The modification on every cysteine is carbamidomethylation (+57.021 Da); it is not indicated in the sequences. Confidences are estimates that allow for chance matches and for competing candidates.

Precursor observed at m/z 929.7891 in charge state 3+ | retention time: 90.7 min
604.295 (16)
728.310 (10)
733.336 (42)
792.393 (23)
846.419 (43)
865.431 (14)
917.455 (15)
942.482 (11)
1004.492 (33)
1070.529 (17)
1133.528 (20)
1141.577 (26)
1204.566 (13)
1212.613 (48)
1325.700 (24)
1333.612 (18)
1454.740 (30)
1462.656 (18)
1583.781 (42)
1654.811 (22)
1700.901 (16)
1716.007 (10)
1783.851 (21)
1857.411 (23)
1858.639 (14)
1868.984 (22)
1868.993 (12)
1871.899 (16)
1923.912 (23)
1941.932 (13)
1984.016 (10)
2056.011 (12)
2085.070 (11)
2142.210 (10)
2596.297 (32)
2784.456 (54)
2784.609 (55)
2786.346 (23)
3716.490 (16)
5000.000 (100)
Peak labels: 604.295 y5; 733.336 y6; 792.393 b14^2; 846.419 y7; 917.455 y8; 942.482 b8; 1004.492 y9; 1070.529 b9; 1133.528 y10; 1141.577 b10; 1204.566 y11; 1212.613 b11; 1325.700 b12; 1333.612 y12; 1454.740 b13; 1462.656 y13; 1583.781 b14; 1654.811 b15; 1783.851 b16; 1923.912 b18-H2O; 1941.932 b18
Matches:
* AELEKEELQAALEEAESALEQEEAK (99%)
Monoisotopic mass: 2786.3345 Da; Error: +3.9 ppm; Explained intensity: 53%; Bonds covered: 13 of 24; Residues the ladder does not order: A1-L8, Q21-K25

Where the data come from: Source organism: Adineta vaga. The sample was digested using trypsin. Analysis was carried out on timsTOF Pro.